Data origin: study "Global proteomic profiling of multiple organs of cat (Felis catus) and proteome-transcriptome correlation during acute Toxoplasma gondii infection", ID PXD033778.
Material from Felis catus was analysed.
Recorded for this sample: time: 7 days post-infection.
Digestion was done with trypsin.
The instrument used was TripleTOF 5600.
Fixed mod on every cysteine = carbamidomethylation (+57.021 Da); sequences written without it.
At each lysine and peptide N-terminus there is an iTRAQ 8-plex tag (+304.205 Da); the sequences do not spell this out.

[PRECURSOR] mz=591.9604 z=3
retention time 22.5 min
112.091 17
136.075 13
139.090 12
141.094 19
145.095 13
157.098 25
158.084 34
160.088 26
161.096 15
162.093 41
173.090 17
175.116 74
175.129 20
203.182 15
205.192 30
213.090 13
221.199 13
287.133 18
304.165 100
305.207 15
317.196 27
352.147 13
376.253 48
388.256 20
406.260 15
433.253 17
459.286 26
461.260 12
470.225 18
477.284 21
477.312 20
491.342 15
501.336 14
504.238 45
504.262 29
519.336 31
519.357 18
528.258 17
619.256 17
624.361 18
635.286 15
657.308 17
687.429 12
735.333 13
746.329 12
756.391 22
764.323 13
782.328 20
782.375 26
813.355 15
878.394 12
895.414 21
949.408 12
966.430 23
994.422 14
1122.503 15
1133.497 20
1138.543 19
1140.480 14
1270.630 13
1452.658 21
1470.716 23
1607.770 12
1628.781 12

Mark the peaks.
mz,ion
175.116,y1 +R
304.165,y2 +E
504.238,y4 +AE
619.256,y5 +D
782.328,y6 +Y
376.253,b1 +A
624.361,b3 +TF
1270.630,b8
1470.716,b10 +AE
287.133,y2-NH3
764.323,y6-H2O
1133.497,y9-NH3
459.286,b2-H2O
136.075,imm. Y

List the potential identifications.
ATFPDRYDAEER [99%]

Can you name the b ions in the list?
b1, b3, b8 and b10.

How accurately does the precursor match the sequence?
Theoretical m/z 591.9618; mass error -2.4 ppm.

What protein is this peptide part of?
Protein ADP-ribosylarginine hydrolase-like protein 1 (LOC101091336, A0ABI7YPZ1), residues 245 to 256.